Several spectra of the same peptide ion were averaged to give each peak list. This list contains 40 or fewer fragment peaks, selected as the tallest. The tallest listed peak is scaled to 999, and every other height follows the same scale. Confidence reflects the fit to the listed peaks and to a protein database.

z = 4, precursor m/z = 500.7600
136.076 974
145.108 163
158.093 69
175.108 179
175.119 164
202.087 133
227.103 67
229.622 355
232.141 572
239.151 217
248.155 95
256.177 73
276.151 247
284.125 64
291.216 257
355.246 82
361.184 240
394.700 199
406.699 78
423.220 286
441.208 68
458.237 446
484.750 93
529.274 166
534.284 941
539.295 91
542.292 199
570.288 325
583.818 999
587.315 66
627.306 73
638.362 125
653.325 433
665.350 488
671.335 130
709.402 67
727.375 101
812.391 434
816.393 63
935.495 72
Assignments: [(175.119, "y1 +R"), (232.141, "y2 +G"), (361.184, "y3 +E"), (458.237, "y4 +P"), (229.622, "y4^2"), (529.274, "y5 +A"), (812.391, "y8 +PGE"), (406.699, "y8^2"), (484.750, "y9^2 +R"), (534.284, "y10^2 +V"), (583.818, "y11^2 +V"), (665.350, "y12^2 +Y"), (276.151, "b1 +(+144.10)-M"), (423.220, "b2 +F"), (570.288, "b3 +F"), (671.335, "b4 +T"), (158.093, "y1-NH3"), (441.208, "y4-NH3"), (653.325, "b4-H2O"), (816.393, "b5-H2O"), (727.375, "b11-H2O^2"), (248.155, "a1"), (542.292, "a3"), (227.103, "int PE"), (256.177, "int VR"), (284.125, "int PGE"), (355.246, "int VVR"), (136.076, "immonium Y"), (145.108, "cleaved tag")]
Suggested sequence: (+144.10)-MFFTYVVRPGEAPEGR (very strong, 99%)
Modifications: an iTRAQ 4-plex tag on the N-terminus | Theoretical neutral mass: 1999.0108 Da | Stretches of unproven order: P9-E11

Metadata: Organism(s): Plasmodium falciparum. Peptide fragmentation: HCD.